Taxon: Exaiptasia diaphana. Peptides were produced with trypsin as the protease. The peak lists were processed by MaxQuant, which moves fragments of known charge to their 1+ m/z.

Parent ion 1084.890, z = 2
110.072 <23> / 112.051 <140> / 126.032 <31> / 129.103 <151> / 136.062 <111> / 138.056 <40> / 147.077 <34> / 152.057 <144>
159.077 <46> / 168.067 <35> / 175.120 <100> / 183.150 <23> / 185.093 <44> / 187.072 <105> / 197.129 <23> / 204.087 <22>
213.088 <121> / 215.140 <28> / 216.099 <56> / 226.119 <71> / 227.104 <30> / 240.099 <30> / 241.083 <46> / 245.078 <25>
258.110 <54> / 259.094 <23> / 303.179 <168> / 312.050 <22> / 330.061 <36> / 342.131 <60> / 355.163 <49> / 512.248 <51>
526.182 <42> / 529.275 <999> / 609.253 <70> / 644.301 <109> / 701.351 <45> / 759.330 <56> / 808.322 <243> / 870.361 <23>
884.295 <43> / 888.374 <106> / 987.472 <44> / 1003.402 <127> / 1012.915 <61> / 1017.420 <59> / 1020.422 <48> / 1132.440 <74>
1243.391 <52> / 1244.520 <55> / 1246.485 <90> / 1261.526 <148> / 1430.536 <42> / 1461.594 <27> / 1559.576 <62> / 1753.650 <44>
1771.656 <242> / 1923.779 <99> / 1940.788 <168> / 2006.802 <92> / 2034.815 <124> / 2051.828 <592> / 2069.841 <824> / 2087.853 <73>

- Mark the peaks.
  y1	175.120
y2	303.179
y4	529.275
y5	644.301
y6	759.330
y7	888.374
y8	1003.402
y9	1132.440
y10	1246.485
b2	187.072
y4-NH3	512.248
y7-H2O	870.361
y12-H3PO4	1430.536
y13-H3PO4	1559.576
y15-H3PO4	1771.656
a2	159.077
int. PDE	342.131
int. PEQ	355.163

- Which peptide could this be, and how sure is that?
  DALPDES(+79.97)DNEDEDDPEQR (0.99)

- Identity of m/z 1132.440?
  The peak at m/z 1132.440 is the ion y9, which here means the last 9 residues (EDEDDPEQR), charge 1+.

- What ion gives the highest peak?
  m/z 529.275, ion y4, the last 4 residues (PEQR), charge 1+.

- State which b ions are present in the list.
  b2.

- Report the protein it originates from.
  histone deacetylase (A0A913X9C4), residues 388 to 405; number of other genes with the same peptide: 1.